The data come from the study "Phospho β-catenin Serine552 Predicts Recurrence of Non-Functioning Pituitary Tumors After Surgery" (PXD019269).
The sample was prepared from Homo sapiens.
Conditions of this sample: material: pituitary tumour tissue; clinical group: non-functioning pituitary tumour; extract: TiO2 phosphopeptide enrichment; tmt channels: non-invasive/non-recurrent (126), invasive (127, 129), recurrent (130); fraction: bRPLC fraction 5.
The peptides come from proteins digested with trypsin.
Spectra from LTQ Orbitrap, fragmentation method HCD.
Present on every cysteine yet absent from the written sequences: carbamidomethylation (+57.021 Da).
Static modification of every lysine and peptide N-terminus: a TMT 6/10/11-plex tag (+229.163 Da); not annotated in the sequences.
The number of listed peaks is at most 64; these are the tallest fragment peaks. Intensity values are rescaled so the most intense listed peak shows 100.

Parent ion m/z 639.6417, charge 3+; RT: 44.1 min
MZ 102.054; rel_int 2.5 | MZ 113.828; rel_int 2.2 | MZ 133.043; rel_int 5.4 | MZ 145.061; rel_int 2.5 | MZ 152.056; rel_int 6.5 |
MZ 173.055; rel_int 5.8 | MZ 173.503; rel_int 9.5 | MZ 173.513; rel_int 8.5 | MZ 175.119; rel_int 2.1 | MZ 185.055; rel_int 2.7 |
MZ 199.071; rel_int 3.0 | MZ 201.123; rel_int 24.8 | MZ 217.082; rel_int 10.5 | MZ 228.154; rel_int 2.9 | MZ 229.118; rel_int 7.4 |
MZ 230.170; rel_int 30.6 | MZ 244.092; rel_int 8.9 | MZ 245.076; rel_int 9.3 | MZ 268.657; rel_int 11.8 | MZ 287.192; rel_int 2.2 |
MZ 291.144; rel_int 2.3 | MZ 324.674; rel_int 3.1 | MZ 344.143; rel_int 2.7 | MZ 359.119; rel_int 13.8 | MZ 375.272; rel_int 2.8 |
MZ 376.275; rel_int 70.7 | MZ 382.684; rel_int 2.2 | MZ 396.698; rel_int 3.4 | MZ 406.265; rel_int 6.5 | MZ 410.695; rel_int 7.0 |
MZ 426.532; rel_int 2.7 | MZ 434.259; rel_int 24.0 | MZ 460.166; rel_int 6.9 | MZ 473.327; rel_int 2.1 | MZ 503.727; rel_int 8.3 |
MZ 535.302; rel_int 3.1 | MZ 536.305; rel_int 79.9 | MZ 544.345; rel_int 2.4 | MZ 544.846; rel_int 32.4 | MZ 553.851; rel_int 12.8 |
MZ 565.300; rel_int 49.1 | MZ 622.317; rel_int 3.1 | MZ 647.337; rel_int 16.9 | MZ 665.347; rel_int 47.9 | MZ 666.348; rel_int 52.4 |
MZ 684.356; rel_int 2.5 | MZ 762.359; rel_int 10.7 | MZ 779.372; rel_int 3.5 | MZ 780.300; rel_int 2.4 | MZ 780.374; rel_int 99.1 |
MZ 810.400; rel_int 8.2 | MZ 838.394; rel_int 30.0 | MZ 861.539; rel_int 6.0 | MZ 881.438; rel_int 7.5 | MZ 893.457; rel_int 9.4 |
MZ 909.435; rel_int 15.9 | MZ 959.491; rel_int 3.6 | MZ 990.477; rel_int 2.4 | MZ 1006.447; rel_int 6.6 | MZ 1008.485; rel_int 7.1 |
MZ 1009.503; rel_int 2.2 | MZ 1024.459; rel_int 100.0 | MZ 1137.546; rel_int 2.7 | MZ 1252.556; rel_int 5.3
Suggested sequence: GFMTN[+0.9840]GADIDECK, near certain, 98%
PTMs: deamidation on N5
Theoretical neutral mass: 1915.9061 Da
Error: -1.5 ppm
Intensity explained: 84%
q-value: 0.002
Protein: Fibrillin-1 (FBN1, P35555)
Position in protein: 2395-2407
Taxon: Homo sapiens
Measured neutral mass: 1915.903 Da
Fragment ions:
MZ 102.054; rel_int 2.5; id E immonium | MZ 113.828; rel_int 2.2; id ? | MZ 133.043; rel_int 5.4; id C(cam) immonium | MZ 145.061; rel_int 2.5; id int. N[+0.9840]G-28 | MZ 152.056; rel_int 6.5; id ? |
MZ 173.055; rel_int 5.8; id int. N[+0.9840]G | MZ 173.503; rel_int 9.5; id ? | MZ 173.513; rel_int 8.5; id ? | MZ 175.119; rel_int 2.1; id ? | MZ 185.055; rel_int 2.7; id ? |
MZ 199.071; rel_int 3.0; id int. TN[+0.9840]-18 | MZ 201.123; rel_int 24.8; id int. DI-28 | MZ 217.082; rel_int 10.5; id int. TN[+0.9840] | MZ 228.154; rel_int 2.9; id ? | MZ 229.118; rel_int 7.4; id int. DI |
MZ 230.170; rel_int 30.6; id tag ion | MZ 244.092; rel_int 8.9; id int. N[+0.9840]GA | MZ 245.076; rel_int 9.3; id int. DE | MZ 268.657; rel_int 11.8; id y2(2+) | MZ 287.192; rel_int 2.2; id b1 |
MZ 291.144; rel_int 2.3; id ? | MZ 324.674; rel_int 3.1; id ? | MZ 344.143; rel_int 2.7; id int. DID | MZ 359.119; rel_int 13.8; id int. N[+0.9840]GAD | MZ 375.272; rel_int 2.8; id ? |
MZ 376.275; rel_int 70.7; id y1 | MZ 382.684; rel_int 2.2; id ? | MZ 396.698; rel_int 3.4; id ? | MZ 406.265; rel_int 6.5; id a2 | MZ 410.695; rel_int 7.0; id ? |
MZ 426.532; rel_int 2.7; id ? | MZ 434.259; rel_int 24.0; id b2 | MZ 460.166; rel_int 6.9; id ? | MZ 473.327; rel_int 2.1; id ? | MZ 503.727; rel_int 8.3; id ? |
MZ 535.302; rel_int 3.1; id ? | MZ 536.305; rel_int 79.9; id y2 | MZ 544.345; rel_int 2.4; id ? | MZ 544.846; rel_int 32.4; id ? | MZ 553.851; rel_int 12.8; id ? |
MZ 565.300; rel_int 49.1; id b3 | MZ 622.317; rel_int 3.1; id ? | MZ 647.337; rel_int 16.9; id y3-18 | MZ 665.347; rel_int 47.9; id y3 | MZ 666.348; rel_int 52.4; id b4 |
MZ 684.356; rel_int 2.5; id ? | MZ 762.359; rel_int 10.7; id y4-18 | MZ 779.372; rel_int 3.5; id ? | MZ 780.300; rel_int 2.4; id ? | MZ 780.374; rel_int 99.1; id y4 |
MZ 810.400; rel_int 8.2; id a6 | MZ 838.394; rel_int 30.0; id b6 | MZ 861.539; rel_int 6.0; id ? | MZ 881.438; rel_int 7.5; id a7 | MZ 893.457; rel_int 9.4; id y5 |
MZ 909.435; rel_int 15.9; id b7 | MZ 959.491; rel_int 3.6; id ? | MZ 990.477; rel_int 2.4; id y6-18 | MZ 1006.447; rel_int 6.6; id b8-18 | MZ 1008.485; rel_int 7.1; id y6 |
MZ 1009.503; rel_int 2.2; id ? | MZ 1024.459; rel_int 100.0; id b8 | MZ 1137.546; rel_int 2.7; id b9 | MZ 1252.556; rel_int 5.3; id ?